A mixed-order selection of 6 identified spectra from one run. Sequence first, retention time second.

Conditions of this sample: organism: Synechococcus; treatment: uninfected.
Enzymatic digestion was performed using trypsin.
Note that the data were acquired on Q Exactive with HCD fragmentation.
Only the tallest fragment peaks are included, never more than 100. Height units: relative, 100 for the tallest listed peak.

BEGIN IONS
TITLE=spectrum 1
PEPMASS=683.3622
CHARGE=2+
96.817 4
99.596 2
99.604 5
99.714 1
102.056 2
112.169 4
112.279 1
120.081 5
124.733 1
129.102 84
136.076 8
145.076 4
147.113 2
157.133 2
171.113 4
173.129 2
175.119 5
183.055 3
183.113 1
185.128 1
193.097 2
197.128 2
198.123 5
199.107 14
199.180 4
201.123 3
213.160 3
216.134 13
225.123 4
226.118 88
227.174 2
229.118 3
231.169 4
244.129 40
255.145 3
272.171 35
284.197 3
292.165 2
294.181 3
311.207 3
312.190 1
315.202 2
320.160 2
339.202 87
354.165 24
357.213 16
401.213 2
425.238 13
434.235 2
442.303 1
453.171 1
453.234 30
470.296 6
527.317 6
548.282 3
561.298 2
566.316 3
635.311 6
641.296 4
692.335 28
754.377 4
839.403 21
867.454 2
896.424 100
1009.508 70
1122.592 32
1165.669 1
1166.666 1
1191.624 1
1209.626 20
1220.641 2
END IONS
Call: (cam)-VSILGFGSFEPR
Confidence in the match: fairly high
Annotation: 102.056 immonium E | 120.081 immonium F | 129.102 a1 | 171.113 internal LG | 173.129 internal SI-CO | 175.119 y1 | 183.113 internal SI-H2O | 199.180 internal IL-CO | 201.123 internal SI | 216.134 a2 | 226.118 b2-H2O | 227.174 internal IL | 244.129 b2 | 255.145 y2-NH3 | 272.171 y2 | 284.197 internal ILG | 339.202 b3-H2O | 357.213 b3 | 401.213 y3 | 442.303 a4 | 470.296 b4 | 527.317 b5 | 548.282 y4 | 635.311 y5 | 692.335 y6 | 839.403 y7 | 896.424 y8 | 1009.508 y9 | 1122.592 y10 | 1209.626 y11
RT (min): 194.1

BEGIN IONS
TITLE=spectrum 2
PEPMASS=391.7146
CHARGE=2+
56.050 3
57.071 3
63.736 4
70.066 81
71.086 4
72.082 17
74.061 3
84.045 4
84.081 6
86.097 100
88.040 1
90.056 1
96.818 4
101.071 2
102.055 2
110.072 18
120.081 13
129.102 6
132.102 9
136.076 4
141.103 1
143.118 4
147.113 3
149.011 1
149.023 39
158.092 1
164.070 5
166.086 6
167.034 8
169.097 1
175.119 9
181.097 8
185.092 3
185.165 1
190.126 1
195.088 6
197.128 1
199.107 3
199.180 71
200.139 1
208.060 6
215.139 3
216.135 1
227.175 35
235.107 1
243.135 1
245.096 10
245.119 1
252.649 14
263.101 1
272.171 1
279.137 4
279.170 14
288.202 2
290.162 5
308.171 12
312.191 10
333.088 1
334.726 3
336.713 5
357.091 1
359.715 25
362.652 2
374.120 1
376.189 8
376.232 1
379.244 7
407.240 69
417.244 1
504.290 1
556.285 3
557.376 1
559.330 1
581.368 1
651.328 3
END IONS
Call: HGLVPM(ox)L
Confidence in the match: fairly high
Annotation: 70.066 immonium P | 72.082 immonium V | 86.097 immonium L/I | 110.072 immonium H | 132.102 y1 | 195.088 b2 | 197.128 internal VP | 215.139 y2-CH4SO | 245.096 internal PM(ox) | 252.649 b5 2+ | 279.137 y2 | 290.162 b3-H2O | 308.171 b3 | 312.191 y3-CH4SO | 359.715 parent-CH4SO 2+ | 376.189 y3 | 379.244 a4 | 407.240 b4 | 504.290 b5 | 581.368 y6-CH4SO | 651.328 b6
RT (min): 122.8

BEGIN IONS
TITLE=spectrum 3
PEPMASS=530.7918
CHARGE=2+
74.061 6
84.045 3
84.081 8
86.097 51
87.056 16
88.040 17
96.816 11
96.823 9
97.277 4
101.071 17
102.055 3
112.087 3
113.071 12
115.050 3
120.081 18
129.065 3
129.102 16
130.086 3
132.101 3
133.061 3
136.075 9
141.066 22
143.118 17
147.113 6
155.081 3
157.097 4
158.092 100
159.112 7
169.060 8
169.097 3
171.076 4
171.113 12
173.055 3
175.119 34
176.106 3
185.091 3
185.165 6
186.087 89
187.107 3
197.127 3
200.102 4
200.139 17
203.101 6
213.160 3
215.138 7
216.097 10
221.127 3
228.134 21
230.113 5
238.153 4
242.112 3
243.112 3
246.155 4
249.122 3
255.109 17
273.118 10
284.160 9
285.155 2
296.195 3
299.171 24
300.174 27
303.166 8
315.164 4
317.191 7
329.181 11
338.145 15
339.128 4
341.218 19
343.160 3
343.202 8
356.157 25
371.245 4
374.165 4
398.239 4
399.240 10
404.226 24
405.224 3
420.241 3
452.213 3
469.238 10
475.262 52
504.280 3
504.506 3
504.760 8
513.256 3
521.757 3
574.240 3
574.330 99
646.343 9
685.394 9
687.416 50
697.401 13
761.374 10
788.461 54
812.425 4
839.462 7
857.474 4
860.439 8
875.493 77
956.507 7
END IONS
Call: NASTIVASAAR
Confidence in the match: high
Annotation: 74.061 immonium T | 86.097 immonium L/I | 87.056 a1 | 112.087 immonium R-NH3 | 143.118 internal VA-CO | 158.092 a2 | 169.060 b2-NH3 | 171.113 internal VA | 175.119 y1 | 185.165 internal IV-CO | 186.087 b2 | 197.127 internal TI-H2O | 213.160 internal IV | 215.138 internal TI | 230.113 internal ASA | 246.155 y2 | 255.109 b3-H2O | 273.118 b3 | 317.191 y3 | 329.181 internal VASA | 356.157 b4-H2O | 374.165 b4 | 404.226 y4 | 469.238 b5-H2O | 475.262 y5 | 574.330 y6 | 687.416 y7 | 788.461 y8 | 857.474 y9-H2O | 875.493 y9
RT (min): 70.0

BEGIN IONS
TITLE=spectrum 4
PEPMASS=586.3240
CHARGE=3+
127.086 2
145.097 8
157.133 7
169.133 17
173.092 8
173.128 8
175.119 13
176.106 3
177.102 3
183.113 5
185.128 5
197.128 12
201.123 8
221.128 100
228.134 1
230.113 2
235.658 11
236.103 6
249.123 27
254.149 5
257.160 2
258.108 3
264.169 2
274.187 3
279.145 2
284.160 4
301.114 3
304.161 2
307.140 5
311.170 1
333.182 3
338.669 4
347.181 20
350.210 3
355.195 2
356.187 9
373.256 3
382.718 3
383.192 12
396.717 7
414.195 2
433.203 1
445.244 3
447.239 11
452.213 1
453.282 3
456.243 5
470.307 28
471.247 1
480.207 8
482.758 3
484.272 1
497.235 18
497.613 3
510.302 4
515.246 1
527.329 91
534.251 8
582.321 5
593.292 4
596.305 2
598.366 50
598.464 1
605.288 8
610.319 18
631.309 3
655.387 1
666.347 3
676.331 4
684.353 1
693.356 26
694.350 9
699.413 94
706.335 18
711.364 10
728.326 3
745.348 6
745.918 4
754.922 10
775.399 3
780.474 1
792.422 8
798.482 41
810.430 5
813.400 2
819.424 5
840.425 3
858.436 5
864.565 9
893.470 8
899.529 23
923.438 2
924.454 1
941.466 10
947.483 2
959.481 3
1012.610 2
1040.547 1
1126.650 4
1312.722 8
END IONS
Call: TFPVGENLTVTAGPVVR
Confidence in the match: high
Annotation: 145.097 internal TA-CO | 169.133 internal PV-CO | 173.092 internal TA | 173.128 internal TV-CO | 175.119 y1 | 183.113 internal TV-H2O | 197.128 internal PV | 201.123 internal TV | 221.128 a2 | 228.134 internal NL | 230.113 internal TAG | 235.658 y4 2+ | 249.123 b2 | 254.149 internal PVG | 257.160 y2-NH3 | 264.169 y5 2+ | 274.187 y2 | 301.114 internal GEN | 350.210 y7 2+ | 373.256 y3 | 383.192 internal PVGE | 414.195 internal GENL | 445.244 b4 | 453.282 y4-NH3 | 470.307 y4 | 497.235 internal PVGEN | 510.302 y5-NH3 | 527.329 y5 | 598.366 y6 | 610.319 internal PVGENL | 631.309 b6 | 699.413 y7 | 728.326 b7-NH3 | 745.348 b7 | 745.918 y15-H2O 2+ | 754.922 y15 2+ | 780.474 y8-H2O | 798.482 y8 | 840.425 b8-H2O | 858.436 b8 | 899.529 y9 | 941.466 b9-H2O | 959.481 b9 | 1012.610 y10 | 1040.547 b10-H2O | 1126.650 y11 | 1312.722 y13
RT (min): 162.1

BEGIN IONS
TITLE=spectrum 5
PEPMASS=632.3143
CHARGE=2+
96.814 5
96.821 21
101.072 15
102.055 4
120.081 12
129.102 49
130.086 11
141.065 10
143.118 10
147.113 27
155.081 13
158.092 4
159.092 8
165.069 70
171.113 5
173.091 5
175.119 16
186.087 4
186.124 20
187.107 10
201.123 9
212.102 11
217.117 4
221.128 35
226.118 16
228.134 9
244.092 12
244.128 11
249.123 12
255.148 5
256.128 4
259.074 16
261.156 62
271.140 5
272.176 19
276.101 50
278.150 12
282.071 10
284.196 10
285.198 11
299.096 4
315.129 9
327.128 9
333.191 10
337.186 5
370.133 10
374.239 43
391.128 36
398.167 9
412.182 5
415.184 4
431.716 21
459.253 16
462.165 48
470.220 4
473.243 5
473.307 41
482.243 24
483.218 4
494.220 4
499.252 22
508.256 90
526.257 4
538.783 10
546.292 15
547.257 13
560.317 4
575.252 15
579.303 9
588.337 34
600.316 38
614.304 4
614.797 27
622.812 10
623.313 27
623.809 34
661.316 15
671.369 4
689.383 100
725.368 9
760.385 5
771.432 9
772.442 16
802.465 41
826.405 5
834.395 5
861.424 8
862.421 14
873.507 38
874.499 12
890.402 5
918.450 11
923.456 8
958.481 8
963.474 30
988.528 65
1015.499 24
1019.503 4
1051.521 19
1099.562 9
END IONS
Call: M(ox)QDAITN(deam)VINK
Confidence in the match: high
Annotation: 101.072 immonium Q | 129.102 y1-H2O | 130.086 y1-NH3 | 147.113 y1 | 212.102 b2-CH4SO | 228.134 internal IN | 244.092 internal QD | 244.128 y2-NH3 | 259.074 b2-NH3 | 261.156 y2 | 276.101 b2 | 315.129 internal QDA | 327.128 b3-CH4SO | 374.239 y3 | 391.128 b3 | 398.167 b4-CH4SO | 462.165 b4 | 473.307 y4 | 547.257 a5 | 575.252 b5 | 588.337 y5 | 600.316 parent-CH4SO 2+ | 623.313 parent-H2O 2+ | 623.809 parent-H2O 2+ isotope | 671.369 y6-H2O | 689.383 y6 | 802.465 y7 | 873.507 y8 | 988.528 y9 | 1099.562 y10-NH3
RT (min): 83.6

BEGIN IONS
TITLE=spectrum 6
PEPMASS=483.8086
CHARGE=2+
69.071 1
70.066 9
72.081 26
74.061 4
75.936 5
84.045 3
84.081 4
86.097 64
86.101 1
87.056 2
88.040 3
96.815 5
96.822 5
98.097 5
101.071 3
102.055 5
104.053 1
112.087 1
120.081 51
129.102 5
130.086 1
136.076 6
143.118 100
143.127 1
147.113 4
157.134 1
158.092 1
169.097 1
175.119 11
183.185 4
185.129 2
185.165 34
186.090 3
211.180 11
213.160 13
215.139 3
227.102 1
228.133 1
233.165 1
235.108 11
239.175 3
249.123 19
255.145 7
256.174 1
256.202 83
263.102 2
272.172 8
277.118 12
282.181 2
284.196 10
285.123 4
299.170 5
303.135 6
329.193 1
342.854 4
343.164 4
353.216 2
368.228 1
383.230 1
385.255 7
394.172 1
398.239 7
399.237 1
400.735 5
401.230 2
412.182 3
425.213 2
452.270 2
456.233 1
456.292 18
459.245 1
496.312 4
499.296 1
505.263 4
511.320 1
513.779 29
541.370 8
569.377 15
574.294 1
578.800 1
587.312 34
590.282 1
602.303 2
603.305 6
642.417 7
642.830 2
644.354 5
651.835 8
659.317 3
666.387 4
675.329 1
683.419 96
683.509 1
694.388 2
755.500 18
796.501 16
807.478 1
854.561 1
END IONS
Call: (cam)-LINLALPR
Confidence in the match: fairly high
Annotation: 70.066 immonium P | 86.097 immonium L/I | 87.056 immonium N | 112.087 immonium R-NH3 | 143.118 a1 | 157.134 internal LA-CO | 158.092 y1-NH3 | 175.119 y1 | 185.129 internal LA | 228.133 internal IN | 255.145 y2-NH3 | 256.202 a2 | 272.172 y2 | 282.181 internal ALP | 284.196 b2 | 299.170 internal NLA | 368.228 y3-NH3 | 385.255 y3 | 398.239 b3 | 456.292 y4 | 511.320 b4 | 569.377 y5 | 666.387 y6-NH3 | 683.419 y6 | 796.501 y7
RT (min): 150.1